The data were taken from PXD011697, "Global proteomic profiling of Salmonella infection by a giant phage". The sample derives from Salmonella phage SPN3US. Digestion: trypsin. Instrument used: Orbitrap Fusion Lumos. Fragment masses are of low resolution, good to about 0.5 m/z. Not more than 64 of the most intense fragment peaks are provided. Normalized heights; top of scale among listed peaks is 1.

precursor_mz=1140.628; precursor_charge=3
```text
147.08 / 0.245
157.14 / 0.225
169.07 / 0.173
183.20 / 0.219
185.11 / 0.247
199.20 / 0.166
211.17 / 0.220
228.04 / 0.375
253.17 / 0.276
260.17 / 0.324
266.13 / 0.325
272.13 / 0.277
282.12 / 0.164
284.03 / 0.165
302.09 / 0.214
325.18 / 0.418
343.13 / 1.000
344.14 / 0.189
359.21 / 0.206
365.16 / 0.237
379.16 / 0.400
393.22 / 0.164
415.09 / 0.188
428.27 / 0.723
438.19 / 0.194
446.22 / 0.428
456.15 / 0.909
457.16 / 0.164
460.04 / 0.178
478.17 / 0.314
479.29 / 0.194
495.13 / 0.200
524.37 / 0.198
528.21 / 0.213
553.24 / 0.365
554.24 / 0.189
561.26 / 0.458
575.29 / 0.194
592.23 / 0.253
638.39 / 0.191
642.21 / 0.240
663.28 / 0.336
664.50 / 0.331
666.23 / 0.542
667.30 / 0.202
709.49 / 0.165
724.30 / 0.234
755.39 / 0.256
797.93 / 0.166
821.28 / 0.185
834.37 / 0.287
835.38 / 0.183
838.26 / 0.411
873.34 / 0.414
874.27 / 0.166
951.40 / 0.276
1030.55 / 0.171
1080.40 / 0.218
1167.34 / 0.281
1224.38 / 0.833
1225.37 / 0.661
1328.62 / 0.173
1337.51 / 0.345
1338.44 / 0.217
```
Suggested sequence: AITGLPLPAPVINAPSVMINLIGSELNYDWLK (confidence 99%)
PTMs: none
Elemental formula: C159H255N37O44S
Cleavages seen: 19 of 31
Residues whose order the peaks leave open: A1-I2, T3-G4, P8-A9, P10-V11, I12-A14, P15-L21
Peak assignments: y1 = 147.08, a2 = 157.14, b2 = 185.11, y2 = 260.17, b4 = 343.13, b5-H2O = 438.19, y3 = 446.22, b5 = 456.15, b5 isotope = 457.16, b6 = 553.24, y4 = 561.26, a7 = 638.39, b7 = 666.23, b7 isotope = 667.30, y5 = 724.30, y6-NH3 = 821.28, b9 = 834.37, b9 isotope = 835.38, y6 = 838.26, y7 = 951.40, b11 = 1030.55, y8 = 1080.40, y9 = 1167.34, y10 = 1224.38, y10 isotope = 1225.37, b14 = 1328.62, y11 = 1337.51, y11 isotope = 1338.44